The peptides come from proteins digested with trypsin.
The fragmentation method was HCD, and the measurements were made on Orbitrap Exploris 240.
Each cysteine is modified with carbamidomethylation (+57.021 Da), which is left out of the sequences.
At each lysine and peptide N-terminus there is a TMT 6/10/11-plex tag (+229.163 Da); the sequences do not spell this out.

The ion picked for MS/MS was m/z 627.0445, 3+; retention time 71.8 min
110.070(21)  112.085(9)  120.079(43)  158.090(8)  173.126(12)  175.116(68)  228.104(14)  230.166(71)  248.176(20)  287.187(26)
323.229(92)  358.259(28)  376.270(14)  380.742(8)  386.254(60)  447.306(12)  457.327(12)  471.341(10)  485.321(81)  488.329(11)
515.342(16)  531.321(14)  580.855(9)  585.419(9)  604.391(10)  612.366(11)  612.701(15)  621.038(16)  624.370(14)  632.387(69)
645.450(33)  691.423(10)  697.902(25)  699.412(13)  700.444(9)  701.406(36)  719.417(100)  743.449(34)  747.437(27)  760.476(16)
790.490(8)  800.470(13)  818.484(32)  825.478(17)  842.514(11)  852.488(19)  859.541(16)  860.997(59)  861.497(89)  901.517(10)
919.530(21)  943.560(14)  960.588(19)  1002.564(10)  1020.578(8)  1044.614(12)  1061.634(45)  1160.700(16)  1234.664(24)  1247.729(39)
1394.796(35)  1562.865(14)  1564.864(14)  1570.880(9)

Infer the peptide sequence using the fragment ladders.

For the precursor at m/z 627.0445 in charge state 3+, the neutral mass is 1878.112 Da.

The y ions, taken from the C-terminus, build up from water plus a proton (19.018):
y1 175.116: +156.098 = R
y3 645.450: +470.334 = tentatively K(+229.16) + L/I, order unknown
y4 760.476: +115.026 = D
y5 859.541: +99.065 = V
y6 960.588: +101.047 = T
y7 1061.634: +101.046 = T
y8 1160.700: +99.066 = V
y9 1247.729: +87.029 = S
y10 1394.796: +147.067 = F
Gap between the last y ion and the whole peptide (MH+): 484.32 = tentatively R + V, after taking off the terminal +229.16, order unknown

The b ions, taken from the N-terminus, build up from a proton (1.007):
b1 287.187: +286.180 = G with the terminal +229.16
b2 386.254: +99.067 = V
b3 485.321: +99.067 = V
b4 632.387: +147.066 = F
b5 719.417: +87.030 = S
b6 818.484: +99.067 = V
b7 919.530: +101.046 = T
b8 1020.578: +101.048 = T
b10 1234.664: +214.086 = tentatively D + V, order unknown
From the last b ion to the whole peptide (MH+, less water): 626.44 = a stretch of undetermined residues

Combined: GVVFSVTTVD[gap 470.334]R. These steps give only the mass of each gap.

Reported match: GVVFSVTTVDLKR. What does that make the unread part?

- LK[TMT6plex]: calculated 470.342, observed 470.334
Its calculated mass is 1878.134 Da, and the precursor gives 1878.112.

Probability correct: 99%
Peak identities: immonium R-NH3 112.085, immonium F 120.079, y1-NH3 158.090, y1 175.116, whole tag 230.166, b1 287.187, y3++ 323.229, a2 358.259, y4++ 380.742, b2 386.254, a3 457.327, internal-LK 471.341, b3 485.321, y2-NH3 515.342, y7++ 531.321, y8++ 580.855, a4 604.391, p-H2O+++ 621.038, y9++ 624.370, b4 632.387, y3 645.450, a5 691.423, y10++ 697.902, b5-H2O 701.406, b5 719.417, y4-NH3 743.449, y11++ 747.437, y4 760.476, a6 790.490, b6-H2O 800.470, b6 818.484, y5-NH3 842.514, y5 859.541, b7-H2O 901.517, b7 919.530, y6-NH3 943.560, y6 960.588, b8-H2O 1002.564, b8 1020.578, y7-NH3 1044.614, y7 1061.634, y8 1160.700, b10 1234.664, y9 1247.729, y10 1394.796